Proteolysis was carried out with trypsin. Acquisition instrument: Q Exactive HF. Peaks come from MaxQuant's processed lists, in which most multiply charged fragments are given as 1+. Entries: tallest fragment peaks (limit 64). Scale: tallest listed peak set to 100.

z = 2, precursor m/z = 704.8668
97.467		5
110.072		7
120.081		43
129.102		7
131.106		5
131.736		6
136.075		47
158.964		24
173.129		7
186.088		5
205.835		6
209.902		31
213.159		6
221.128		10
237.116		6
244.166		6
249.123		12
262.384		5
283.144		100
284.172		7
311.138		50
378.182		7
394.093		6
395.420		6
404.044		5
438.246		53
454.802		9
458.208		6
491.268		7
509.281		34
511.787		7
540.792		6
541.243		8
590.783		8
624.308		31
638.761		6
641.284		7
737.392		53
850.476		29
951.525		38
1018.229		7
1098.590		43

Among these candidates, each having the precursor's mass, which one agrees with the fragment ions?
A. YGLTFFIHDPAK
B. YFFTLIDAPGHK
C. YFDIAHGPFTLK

B, peptide YFFTLIDAPGHK. b and y ions matched to peaks: 0 for A, 10 for B and 2 for C.

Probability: 0.99
Marked peaks: [(284.172, "y2"), (438.246, "y4"), (509.281, "y5"), (624.308, "y6"), (737.392, "y7"), (850.476, "y8"), (951.525, "y9"), (1098.590, "y10"), (311.138, "b2"), (458.208, "b3"), (129.102, "y1-H2O"), (540.792, "y10-H2O(2+)"), (541.243, "b4-H2O"), (283.144, "a2"), (221.128, "internal FT-CO"), (249.123, "internal FT"), (110.072, "imm H"), (120.081, "imm F"), (136.075, "imm Y")]